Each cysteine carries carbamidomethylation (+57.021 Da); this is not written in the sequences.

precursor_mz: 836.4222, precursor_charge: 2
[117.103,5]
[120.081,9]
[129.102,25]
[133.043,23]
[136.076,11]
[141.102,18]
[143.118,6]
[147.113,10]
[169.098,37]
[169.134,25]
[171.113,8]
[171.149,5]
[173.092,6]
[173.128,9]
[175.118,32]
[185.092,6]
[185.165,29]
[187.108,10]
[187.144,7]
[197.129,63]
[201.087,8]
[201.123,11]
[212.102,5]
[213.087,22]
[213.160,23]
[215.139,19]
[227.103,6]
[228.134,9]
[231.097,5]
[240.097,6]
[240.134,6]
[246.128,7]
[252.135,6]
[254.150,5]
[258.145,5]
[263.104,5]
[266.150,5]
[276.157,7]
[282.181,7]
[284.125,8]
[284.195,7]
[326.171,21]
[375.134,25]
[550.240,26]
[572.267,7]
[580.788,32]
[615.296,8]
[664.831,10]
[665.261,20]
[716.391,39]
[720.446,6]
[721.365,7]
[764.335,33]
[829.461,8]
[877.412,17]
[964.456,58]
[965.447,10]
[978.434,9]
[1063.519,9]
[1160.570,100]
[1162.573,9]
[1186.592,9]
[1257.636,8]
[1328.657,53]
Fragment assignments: {"133.04": "Imm-C(cam)", "141.10": "int(PA-CO)", "169.10": "int(PA)", "173.13": "int(SI-CO)", "175.12": "y1", "185.17": "int(IV-CO)", "187.11": "int(VS)", "187.14": "a2", "197.13": "b2-H2O", "201.12": "int(SI)", "213.09": "int(TE-H2O)", "213.16": "int(IV)", "215.14": "b2", "227.10": "int(EP)", "231.10": "int(TE)", "266.15": "int(PAP)", "326.17": "b3-H2O", "375.13": "int(VDC)", "550.24": "y4", "572.27": "y10-NH3²⁺", "580.79": "y10²⁺", "664.83": "y12²⁺", "665.26": "y5", "764.34": "y6", "877.41": "y7", "964.46": "y8", "1063.52": "y9", "1160.57": "y10", "1328.66": "y12"}
Leading candidate: LTEPAPVSIVDCSQR, 99%
Chemical formula: C70H118N20O25S | Calculated monoisotopic mass: 1670.8298 Da | Precursor error: +0.0 ppm | Share of listed intensity explained: 70% | Bonds covered: 10 of 14 | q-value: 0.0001 | From protein: Hexosyltransferase (PANT1444_LOCUS21374, A0A7S0I5Q5) | Location: 414-428 | Organism: Phaeocystis antarctica | Observed mass: 1670.830 Da | Residues whose order the peaks leave open: L1-T2, P4-A5, C12-Q14

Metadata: The sample analysed here came from Phaeocystis antarctica. Proteins were proteolysed with trypsin. Spectra were acquired on Q Exactive.